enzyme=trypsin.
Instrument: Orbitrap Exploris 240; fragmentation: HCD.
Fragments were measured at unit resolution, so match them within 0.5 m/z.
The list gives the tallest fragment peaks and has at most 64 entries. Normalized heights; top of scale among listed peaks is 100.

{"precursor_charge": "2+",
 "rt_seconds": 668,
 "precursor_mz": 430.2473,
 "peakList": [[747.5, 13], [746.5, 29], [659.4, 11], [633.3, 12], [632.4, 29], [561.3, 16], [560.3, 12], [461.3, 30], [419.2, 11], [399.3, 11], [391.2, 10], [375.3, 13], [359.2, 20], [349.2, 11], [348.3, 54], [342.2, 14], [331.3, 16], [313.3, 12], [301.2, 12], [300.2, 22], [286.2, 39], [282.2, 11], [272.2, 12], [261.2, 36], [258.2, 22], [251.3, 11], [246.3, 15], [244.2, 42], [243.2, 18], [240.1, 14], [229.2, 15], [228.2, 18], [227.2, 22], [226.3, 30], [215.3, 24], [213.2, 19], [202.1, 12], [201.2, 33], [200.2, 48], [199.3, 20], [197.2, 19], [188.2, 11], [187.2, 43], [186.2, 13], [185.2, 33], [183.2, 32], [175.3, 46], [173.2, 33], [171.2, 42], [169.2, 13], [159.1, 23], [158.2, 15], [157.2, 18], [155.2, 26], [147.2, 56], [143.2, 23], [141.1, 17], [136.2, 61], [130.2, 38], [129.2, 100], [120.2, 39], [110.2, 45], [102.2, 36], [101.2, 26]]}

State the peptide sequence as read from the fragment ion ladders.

Precursor m/z 430.2473, charge 2+, neutral mass 858.480 Da.

y ladder, read from the C-terminal end, beginning with water plus a proton (19.018):
y1 147.2: +128.2 = K/Q
y2 261.2: +114.0 = N
y3 348.3: +87.1 = S
y4 461.3: +113.0 = L/I
y5 560.3: +99.0 = V
y ion 746.5: +186.2 = a gap that fits W, or A + D, or E + G, or S + V (order open)
Going from the last y ion to the whole peptide (MH+): 113.0 = L/I

The b series goes from the N-terminus, and its starting value is a proton (1.007):
b2 171.2: +170.2 = a gap that fits A + V, or G + L/I (order open)
b3 300.2: +129.0 = E
b4 399.3: +99.1 = V

The complement of y 746.5 lies 57.2 from b 171.2: G

The peptide assignment is LGEVLSNK, for which the calculated mass is 858.481 Da. Telling L from I or K from Q takes more than these masses.

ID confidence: firm
Ions assigned: y1-H2O = 129.2; y1 = 147.2; y3 = 348.3; b2 = 171.2; y2 = 261.2; y4 = 461.3; y7 = 746.5; a2 = 143.2; b3 = 300.2; y2-H2O = 243.2; y3-NH3 = 331.3; y7 13C = 747.5; a3 = 272.2; y5 = 560.3; b4 = 399.3; b3-H2O = 282.2